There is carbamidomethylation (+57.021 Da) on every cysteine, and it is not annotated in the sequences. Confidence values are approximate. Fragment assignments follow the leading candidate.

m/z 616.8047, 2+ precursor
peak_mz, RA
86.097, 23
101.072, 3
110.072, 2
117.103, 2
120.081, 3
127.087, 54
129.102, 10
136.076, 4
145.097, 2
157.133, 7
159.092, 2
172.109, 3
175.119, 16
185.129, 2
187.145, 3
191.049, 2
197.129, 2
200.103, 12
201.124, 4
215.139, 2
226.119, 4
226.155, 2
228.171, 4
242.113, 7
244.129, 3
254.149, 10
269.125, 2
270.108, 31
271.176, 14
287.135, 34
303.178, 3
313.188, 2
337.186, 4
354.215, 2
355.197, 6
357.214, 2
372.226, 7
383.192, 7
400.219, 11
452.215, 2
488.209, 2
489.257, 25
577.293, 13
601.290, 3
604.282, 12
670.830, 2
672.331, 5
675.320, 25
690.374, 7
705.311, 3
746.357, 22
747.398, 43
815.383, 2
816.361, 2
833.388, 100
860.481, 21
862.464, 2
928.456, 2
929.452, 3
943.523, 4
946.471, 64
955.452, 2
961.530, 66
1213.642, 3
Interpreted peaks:
y1 +R: 175.119
y2 +Q: 303.178
y3 +W: 489.257
y4 +D: 604.282
y5 +A: 675.320
y6 +A: 746.357
y7 +S: 833.388
y8 +L: 946.471
b2 +DK[Carbamyl]: 287.135
b3 +L: 400.219
y7-H2O: 815.383
y7-NH3: 816.361
y8-H2O: 928.456
y8-NH3: 929.452
b2-H2O: 269.125
b2-NH3: 270.108
b3-NH3: 383.192
a3: 372.226
int(LS): 201.124
immonium L/I: 86.097
immonium Q: 101.072
immonium W: 159.092
Matches: {"DK[Carbamyl]LSAADWQR": 0.85}
Modifications: carbamylation on K2; Molecular formula: C52H81N17O18; Calculated mass: 1231.5945 Da; Precursor mass error: +0.2 ppm; Intensity explained: 54%; Stretches of unproven order: D1-K2

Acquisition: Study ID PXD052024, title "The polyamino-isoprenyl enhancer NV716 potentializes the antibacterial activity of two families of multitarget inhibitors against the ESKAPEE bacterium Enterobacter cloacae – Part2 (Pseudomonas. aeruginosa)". The sample under study is from Pseudomonas aeruginosa BWHPSA046. Experimental condition: strain: PAO1; material: total cell lysate; extract: streptavidin enrichment of desthiobiotin-clicked proteins. Enzymatic digestion was performed using trypsin. The experiment used Q Exactive Plus as its mass spectrometer. Charge deconvolution was applied to those fragments whose charge was readable.